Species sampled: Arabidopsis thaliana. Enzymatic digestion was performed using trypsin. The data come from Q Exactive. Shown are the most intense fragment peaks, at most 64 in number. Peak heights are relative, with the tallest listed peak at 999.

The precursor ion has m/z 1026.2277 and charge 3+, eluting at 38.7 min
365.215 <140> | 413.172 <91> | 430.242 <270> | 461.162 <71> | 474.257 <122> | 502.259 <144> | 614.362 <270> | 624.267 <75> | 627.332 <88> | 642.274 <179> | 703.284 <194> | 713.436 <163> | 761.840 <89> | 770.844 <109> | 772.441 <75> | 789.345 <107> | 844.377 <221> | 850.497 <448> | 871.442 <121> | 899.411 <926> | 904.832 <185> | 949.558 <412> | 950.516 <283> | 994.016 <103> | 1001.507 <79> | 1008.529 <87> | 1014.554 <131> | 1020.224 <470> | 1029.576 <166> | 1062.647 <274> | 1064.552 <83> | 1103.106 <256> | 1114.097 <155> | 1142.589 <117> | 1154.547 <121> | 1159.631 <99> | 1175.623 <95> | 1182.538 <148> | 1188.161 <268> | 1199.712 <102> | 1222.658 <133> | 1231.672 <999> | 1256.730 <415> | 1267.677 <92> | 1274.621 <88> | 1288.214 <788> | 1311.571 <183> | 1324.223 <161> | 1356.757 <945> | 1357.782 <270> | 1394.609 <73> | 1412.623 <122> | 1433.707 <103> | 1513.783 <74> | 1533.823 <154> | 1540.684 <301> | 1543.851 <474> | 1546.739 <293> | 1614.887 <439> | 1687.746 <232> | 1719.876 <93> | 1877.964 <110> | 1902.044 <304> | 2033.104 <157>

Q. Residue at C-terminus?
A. It is arginine (R).

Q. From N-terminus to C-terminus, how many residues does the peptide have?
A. A total of 29 residues.

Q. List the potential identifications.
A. LNHHLSGLFGVSSLAWTGHLVHVAIPASR - 99%

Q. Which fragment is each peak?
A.
y24^2 1231.672
y26^2 1356.757
y25^2 1288.214
y14 1543.851
prec-18^3 1020.224
y8 850.497
y15 1614.887
y12 1256.730
y9 949.558
y18 1902.044
y27^3 950.516
y10 1062.647
y6 614.362
y4 430.242
y13 1357.782
y23^2 1188.161
y21^2 1103.106
y26^3 904.832
y20^2 1029.576
y7 713.436
b25^2 1324.223
b21^2 1114.097
b15 1533.823
b4 502.259
y24-18^2 1222.658
a4 474.257
b18 1877.964
y11 1199.712
y22^2 1159.631
b11 1175.623
b16 1719.876
b24^2 1267.677
b20^2 1064.552
y14^2 772.441